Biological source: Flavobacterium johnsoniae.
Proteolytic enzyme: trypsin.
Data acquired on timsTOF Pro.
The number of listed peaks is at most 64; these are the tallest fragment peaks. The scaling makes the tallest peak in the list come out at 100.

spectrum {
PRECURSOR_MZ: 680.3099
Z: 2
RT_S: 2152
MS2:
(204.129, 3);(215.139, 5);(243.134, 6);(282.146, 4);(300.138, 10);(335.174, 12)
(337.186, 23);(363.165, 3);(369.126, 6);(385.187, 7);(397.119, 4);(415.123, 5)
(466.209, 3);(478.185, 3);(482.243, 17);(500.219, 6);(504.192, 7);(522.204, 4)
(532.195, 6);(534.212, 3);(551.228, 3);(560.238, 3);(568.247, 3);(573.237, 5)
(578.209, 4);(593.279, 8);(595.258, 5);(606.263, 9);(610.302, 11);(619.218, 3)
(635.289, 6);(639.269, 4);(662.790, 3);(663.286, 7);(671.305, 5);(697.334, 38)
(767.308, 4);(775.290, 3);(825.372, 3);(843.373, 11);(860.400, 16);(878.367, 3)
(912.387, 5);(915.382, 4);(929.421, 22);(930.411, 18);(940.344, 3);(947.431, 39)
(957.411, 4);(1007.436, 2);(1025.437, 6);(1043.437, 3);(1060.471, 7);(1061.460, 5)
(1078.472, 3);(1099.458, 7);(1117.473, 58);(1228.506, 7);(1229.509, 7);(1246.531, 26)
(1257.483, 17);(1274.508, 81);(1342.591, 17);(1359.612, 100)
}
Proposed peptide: unassigned